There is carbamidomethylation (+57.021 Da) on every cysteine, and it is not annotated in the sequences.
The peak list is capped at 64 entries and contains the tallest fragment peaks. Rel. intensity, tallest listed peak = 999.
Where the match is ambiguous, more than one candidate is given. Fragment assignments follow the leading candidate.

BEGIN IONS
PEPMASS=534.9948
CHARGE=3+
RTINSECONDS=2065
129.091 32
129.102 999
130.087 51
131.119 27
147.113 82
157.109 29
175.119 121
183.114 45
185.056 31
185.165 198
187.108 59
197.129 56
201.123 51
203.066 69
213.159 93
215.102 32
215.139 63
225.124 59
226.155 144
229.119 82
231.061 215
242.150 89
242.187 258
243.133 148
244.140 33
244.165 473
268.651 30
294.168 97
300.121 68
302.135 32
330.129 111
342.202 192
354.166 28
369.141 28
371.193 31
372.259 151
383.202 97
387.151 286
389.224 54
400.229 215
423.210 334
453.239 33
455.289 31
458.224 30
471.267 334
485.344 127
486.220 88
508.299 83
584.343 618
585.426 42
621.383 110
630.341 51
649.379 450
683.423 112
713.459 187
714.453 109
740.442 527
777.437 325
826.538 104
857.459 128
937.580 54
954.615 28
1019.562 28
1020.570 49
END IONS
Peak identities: 147.113: y1, 244.165: y2, 372.259: y3, 485.344: y4, 713.459: y6, 826.538: y7, 294.168: b2, 423.210: b3, 268.651: b4^2, 649.379: b5, 777.437: b6, 389.224: b6^2, 1019.562: b8, 129.102: y1-H2O, 130.087: y1-NH3, 226.155: y2-H2O, 937.580: y8-NH3, 621.383: a5, 342.202: LEV internal, 371.193: QLE internal, 455.289: LEVL internal
Candidates, best first:
* RHEILQLEVLKPK | 0.99
Modifications: none
Chemical formula: C73H127N21O19
Calculated monoisotopic mass: 1601.9617 Da
Error: +0.5 ppm
Explained intensity: 45%
Cleavages seen: 11 of 12
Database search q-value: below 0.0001
Protein: Fe-S cluster assembly ATPase SufC (sufC, A0ACD4BAN6)
Neutral mass: 1601.963 Da
Residues whose order the peaks leave open: R1-H2

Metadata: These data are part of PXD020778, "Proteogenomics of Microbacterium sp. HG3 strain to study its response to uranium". Sampled organism(s): Microbacterium sp. The sample: strain: HG3. The digesting enzyme was trypsin. The instrument in this experiment was Q Exactive HF.